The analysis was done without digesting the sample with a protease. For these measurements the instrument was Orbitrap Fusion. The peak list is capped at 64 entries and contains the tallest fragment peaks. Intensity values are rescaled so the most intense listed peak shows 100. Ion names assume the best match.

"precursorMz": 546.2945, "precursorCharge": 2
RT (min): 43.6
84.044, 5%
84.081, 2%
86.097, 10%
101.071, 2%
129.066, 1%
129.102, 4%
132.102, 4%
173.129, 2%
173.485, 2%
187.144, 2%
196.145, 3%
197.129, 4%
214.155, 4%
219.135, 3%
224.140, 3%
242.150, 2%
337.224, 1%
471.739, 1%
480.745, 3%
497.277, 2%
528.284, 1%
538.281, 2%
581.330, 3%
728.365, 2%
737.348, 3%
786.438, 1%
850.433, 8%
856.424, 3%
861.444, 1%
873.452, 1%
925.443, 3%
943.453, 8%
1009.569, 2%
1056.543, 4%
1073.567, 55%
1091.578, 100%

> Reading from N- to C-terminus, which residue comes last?
That is leucine or isoleucine (L/I).

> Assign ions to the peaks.
1091.578 (prec) | 86.097 (imm L/I) | 943.453 (b8-17) | 850.433 (y7) | 84.044 (imm Q-17) | 214.155 (a2) | 132.102 (y1) | 219.135 (y2) | 856.424 (b7-17) | 737.348 (y6) | 581.330 (b5-17) | 480.745 (b8(2+)) | 224.140 (b2-18) | 101.071 (a1) | 84.081 (imm K-17) | 242.150 (b2) | 728.365 (b6-17) | 337.224 (b3-18) | 471.739 (b8-18(2+)) | 873.452 (b7) | 786.438 (y7-64)

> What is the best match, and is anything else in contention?
* QLLKDM(ox)QSI (0.99)